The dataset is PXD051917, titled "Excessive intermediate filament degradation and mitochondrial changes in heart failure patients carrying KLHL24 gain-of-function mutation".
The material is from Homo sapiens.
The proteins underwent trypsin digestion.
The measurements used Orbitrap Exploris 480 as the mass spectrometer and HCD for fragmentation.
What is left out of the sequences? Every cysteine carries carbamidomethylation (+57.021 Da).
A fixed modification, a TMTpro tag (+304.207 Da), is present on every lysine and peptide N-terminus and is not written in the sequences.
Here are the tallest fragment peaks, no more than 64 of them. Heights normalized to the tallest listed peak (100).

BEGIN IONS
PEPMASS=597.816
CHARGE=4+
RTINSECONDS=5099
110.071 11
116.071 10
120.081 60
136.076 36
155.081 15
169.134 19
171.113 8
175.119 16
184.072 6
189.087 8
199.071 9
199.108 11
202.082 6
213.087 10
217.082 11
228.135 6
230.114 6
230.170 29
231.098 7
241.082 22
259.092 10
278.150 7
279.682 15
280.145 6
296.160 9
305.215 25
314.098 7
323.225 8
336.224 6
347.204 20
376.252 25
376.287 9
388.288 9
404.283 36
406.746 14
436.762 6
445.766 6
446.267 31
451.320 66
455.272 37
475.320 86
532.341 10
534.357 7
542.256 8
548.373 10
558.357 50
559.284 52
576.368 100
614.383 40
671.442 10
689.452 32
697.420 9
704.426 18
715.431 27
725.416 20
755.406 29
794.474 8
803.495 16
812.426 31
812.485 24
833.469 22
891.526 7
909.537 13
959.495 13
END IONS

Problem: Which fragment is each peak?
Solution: 451.320 [y1 +K]; 614.383 [y2 +Y]; 715.431 [y3 +T]; 812.485 [y4 +P]; 406.746 [y4 2+]; 909.537 [y5 +P]; 455.272 [y5 2+]; 404.283 [b1 +V]; 475.320 [b2 +A]; 576.368 [b3 +T]; 689.452 [b4 +L]; 803.495 [b5 +N]; 697.420 [y3-H2O]; 794.474 [y4-H2O]; 891.526 [y5-H2O]; 446.267 [y5-H2O 2+]; 558.357 [b3-H2O]; 671.442 [b4-H2O]; 376.287 [a1]; 548.373 [a3]; 171.113 [int(PT-CO)]; 184.072 [int(NS-H2O)]; 189.087 [int(SE-CO)]; 199.071 [int(SE-H2O)]; 199.108 [int(PT)]; 202.082 [int(NS)]; 213.087 [int(DP)]; 217.082 [int(SE)]; 228.135 [int(LN)]; 231.098 [int(EE-CO)]; 241.082 [int(EE-H2O)]; 259.092 [int(EE)]; 278.150 [int(PPT-H2O)]; 296.160 [int(PPT)]; 136.076 [imm. Y]; 305.215 [cleaved tag]

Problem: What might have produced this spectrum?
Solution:
#1 VATLNSEEESDPPTYK, confident

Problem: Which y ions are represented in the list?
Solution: y1, y2, y3, y4 and y5.

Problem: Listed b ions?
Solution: b1, b2, b3, b4 and b5.

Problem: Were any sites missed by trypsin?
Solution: Zero.

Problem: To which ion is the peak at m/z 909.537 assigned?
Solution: Assignment for m/z 909.537: y5, i.e. the last 5 residues (PPTYK), charge 1+.